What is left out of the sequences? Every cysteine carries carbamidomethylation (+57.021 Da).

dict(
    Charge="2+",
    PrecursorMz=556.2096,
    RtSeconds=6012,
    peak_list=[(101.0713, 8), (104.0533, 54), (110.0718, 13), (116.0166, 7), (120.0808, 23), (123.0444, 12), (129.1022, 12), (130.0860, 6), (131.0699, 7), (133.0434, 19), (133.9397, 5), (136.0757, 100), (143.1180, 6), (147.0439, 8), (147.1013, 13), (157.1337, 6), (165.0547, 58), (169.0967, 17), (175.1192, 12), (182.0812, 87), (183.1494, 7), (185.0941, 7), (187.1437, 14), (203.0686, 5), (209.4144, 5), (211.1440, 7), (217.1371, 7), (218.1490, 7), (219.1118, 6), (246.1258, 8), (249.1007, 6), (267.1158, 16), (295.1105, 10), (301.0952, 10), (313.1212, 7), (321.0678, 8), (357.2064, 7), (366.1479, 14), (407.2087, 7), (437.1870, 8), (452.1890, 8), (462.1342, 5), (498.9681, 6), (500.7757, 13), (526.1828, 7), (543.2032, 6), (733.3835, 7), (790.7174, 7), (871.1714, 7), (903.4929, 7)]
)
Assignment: YMACCLMY 98%
Modifications: only the fixed ones
Error: +3.6 ppm
Share of listed intensity explained: 45%
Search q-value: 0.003
Cleavage: one end was not made by the enzyme
Residues whose order the peaks leave open: Y1-M2, C5-L6
Ions assigned: 104.05 immonium M, 133.04 immonium C(cam), 136.08 immonium Y, 182.08 y1, 267.12 a2, 295.11 b2, 313.12 y2, 321.07 int(CC), 366.15 b3, 526.18 b4

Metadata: Organism: Chlamydomonas reinhardtii. Protein digestion was performed with trypsin. Instrument = Q Exactive HF; fragmentation = HCD.